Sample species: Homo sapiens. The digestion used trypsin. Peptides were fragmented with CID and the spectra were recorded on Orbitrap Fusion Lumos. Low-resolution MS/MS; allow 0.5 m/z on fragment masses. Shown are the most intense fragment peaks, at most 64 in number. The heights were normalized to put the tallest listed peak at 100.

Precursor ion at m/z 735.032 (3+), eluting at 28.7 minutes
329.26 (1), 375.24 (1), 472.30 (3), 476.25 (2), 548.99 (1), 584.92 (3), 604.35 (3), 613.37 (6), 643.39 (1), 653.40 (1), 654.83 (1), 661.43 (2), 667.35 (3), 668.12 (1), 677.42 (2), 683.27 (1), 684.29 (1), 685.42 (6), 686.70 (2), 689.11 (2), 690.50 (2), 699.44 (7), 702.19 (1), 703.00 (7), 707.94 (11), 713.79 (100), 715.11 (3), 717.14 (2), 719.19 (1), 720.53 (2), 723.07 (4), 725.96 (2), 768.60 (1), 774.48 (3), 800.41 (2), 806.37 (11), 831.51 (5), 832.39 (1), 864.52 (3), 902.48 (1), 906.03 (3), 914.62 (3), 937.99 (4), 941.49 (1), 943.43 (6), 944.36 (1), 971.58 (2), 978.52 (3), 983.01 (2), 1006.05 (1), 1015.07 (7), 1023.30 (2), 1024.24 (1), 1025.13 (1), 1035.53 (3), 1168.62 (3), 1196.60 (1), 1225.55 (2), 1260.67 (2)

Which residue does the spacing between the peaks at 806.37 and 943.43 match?
Gap of 137.06 observed, consistent with residue mass 137.06 for histidine (H).

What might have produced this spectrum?
1. (+229.16)-VASSSLGM(+15.99)GPQHAMQTAER (prob. 99%)

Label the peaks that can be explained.
m/z 806.37: y7
m/z 699.44: b12(2+)
m/z 1015.07: b18(2+)
m/z 613.37: y11(2+)
m/z 943.43: y8
m/z 831.51: b7
m/z 937.99: y18(2+)
m/z 604.35: y5
m/z 584.92: y10(2+)
m/z 472.30: y8(2+)
m/z 978.52: b8
m/z 906.03: b16-H2O(2+)
m/z 774.48: b6
m/z 1035.53: b9
m/z 1168.62: y10
m/z 864.52: b15(2+)
m/z 800.41: b14(2+)
m/z 661.43: b5
m/z 1225.55: y11
m/z 1260.67: b11
m/z 832.39: b7 iso1
m/z 944.36: y8 iso1

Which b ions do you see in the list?
b5, b6, b7, b8, b9, b11, b12, b14, b15 and b18.